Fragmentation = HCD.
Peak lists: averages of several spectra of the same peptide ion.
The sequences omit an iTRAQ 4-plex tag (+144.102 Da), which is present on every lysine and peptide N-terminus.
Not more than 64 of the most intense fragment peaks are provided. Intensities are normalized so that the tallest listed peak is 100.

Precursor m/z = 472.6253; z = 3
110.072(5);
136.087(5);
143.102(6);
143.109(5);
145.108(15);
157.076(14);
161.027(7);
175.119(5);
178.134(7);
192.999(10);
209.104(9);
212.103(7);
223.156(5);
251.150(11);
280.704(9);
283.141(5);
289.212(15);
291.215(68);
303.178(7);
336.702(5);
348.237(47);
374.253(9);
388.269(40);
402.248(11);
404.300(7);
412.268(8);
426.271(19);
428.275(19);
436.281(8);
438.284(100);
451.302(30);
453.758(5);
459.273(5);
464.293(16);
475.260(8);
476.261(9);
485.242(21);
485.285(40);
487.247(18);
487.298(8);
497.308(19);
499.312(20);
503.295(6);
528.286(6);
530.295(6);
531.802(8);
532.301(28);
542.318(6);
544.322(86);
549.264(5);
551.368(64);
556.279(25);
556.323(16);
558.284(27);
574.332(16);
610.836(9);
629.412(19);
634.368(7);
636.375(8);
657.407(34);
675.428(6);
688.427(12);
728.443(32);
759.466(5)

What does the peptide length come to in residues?
A total of 11 residues.

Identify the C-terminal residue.
Lysine, i.e. K.

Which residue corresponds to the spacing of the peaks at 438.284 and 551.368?
The peaks are 113.084 apart, matching leucine or isoleucine (L/I) with residue mass 113.084.

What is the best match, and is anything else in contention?
ALTGGIAHLFK
ID confidence: 99%

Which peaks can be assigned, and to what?
291.215	y1
438.284	y2
551.368	y3
688.427	y4
759.466	y5
487.298	b4
544.322	b5
657.407	b6
728.443	b7
485.285	y8-NH3++
412.268	b3-H2O
629.412	a6
209.104	AH internal
223.156	HL-CO internal
251.150	HL internal
110.072	H immonium
145.108	cleaved tag

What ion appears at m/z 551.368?
You are looking at y3 at m/z 551.368, which corresponds to the last 3 residues (LFK), charge 1+.

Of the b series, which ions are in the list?
b4, b5, b6 and b7.